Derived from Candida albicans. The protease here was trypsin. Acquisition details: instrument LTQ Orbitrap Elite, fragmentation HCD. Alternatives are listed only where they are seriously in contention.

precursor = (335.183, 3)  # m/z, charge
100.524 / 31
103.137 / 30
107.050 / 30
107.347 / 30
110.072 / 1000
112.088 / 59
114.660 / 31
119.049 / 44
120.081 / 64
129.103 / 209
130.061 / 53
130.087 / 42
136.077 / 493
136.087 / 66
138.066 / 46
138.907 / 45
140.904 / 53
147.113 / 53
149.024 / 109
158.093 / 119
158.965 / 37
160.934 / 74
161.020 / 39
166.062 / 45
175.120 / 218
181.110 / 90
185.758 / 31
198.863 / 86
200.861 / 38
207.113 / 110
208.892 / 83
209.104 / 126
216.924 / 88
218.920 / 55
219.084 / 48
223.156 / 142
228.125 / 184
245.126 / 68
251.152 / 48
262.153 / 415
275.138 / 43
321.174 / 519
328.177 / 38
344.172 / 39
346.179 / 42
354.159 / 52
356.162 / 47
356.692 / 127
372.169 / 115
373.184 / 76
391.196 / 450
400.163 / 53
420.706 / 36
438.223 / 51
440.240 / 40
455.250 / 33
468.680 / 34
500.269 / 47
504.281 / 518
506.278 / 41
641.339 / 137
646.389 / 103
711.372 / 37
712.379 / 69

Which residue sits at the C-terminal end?
R (arginine).

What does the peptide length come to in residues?
8 residues.

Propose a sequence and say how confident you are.
KYAHIESR
Assignment confidence: near certain
Close rivals: nothing close

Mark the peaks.
110.072 imm(H), 321.174 y5^2, 504.281 y4, 136.077 imm(Y), 391.196 y3, 262.153 y2, 175.120 y1, 223.156 HI-CO internal, 641.339 y5, 356.692 y6^2, 209.104 AH internal, 158.093 y1-NH3, 372.169 YAH internal, 181.110 AH-CO internal, 373.184 y3-H2O, 712.379 y6, 245.126 y2-NH3, 112.088 imm(R-NH3), 438.223 y7^2, 251.152 HI internal, 500.269 b4, 275.138 b2-NH3, 346.179 b3-NH3

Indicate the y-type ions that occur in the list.
y1, y2, y3, y4, y5, y6 and y7.

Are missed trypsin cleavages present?
1, after K1.